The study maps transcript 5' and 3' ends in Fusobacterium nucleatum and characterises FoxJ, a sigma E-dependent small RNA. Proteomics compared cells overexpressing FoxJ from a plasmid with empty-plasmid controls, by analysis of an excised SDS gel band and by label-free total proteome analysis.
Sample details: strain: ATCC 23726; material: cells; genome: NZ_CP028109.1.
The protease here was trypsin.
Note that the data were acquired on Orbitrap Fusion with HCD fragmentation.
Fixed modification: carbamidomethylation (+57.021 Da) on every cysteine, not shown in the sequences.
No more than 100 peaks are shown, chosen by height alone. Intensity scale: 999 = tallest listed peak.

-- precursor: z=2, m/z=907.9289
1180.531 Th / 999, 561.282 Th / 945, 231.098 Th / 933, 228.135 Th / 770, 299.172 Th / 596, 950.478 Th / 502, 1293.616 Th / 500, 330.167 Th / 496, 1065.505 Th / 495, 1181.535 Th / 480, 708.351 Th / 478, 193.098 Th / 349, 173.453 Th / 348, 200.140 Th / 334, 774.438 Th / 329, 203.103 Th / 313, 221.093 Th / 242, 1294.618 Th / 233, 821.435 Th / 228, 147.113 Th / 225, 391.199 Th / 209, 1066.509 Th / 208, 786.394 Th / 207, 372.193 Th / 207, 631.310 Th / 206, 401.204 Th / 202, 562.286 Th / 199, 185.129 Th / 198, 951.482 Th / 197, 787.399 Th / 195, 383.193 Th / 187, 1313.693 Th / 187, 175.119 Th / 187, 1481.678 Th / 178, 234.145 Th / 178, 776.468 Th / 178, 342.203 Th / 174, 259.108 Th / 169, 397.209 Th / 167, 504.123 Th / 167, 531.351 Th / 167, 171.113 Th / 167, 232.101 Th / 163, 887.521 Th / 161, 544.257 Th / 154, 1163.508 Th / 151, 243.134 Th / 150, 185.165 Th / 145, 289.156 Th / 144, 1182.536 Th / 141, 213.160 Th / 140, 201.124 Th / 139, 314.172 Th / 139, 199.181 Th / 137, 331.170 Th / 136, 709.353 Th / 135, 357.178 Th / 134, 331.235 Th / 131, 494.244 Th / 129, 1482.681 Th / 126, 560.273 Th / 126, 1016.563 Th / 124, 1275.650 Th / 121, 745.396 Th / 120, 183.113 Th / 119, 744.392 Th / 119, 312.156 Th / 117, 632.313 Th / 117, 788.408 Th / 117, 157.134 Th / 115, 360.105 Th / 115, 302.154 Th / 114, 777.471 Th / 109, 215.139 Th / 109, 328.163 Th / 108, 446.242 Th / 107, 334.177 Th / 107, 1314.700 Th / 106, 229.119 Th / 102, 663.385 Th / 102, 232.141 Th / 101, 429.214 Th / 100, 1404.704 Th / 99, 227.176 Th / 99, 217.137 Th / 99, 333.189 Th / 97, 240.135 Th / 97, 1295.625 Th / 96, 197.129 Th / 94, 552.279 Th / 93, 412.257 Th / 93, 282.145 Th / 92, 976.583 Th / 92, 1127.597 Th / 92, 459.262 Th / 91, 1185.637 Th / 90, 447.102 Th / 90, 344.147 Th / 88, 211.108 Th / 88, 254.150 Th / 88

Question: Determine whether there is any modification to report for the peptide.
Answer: Yes. Mods: deamidation on N7.

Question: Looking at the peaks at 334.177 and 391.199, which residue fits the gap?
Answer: A residue mass of 57.021, that of glycine (G), matches the observed gap of 57.022.

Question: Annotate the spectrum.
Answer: y1 = 175.119, y2 = 232.141, y3 = 333.189, y5 = 561.282, y6 = 708.351, y7 = 821.435, y8 = 950.478, y9 = 1065.505, y10 = 1180.531, y11 = 1293.616, y13 = 1481.678, b2 = 221.093, b3 = 334.177, b4 = 391.199, y5-NH3 = 544.257, y10-NH3 = 1163.508, a2 = 193.098, int(LGM) = 302.154, int(LN(deam)D) = 344.147, int(N(deam)DE) = 360.105, y5 iso1 = 562.286, y6 iso1 = 709.353, y8 iso1 = 951.482, y9 iso1 = 1066.509, y10 iso1 = 1181.535, y10 iso2 = 1182.536, y11 iso1 = 1294.618, y11 iso2 = 1295.625, y13 iso1 = 1482.681

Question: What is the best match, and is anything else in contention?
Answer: GYLGMLN(deam)DEIFPMTGR, almost certain, 99%

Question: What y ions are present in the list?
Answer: y1, y2, y3, y5, y6, y7, y8, y9, y10, y11 and y13.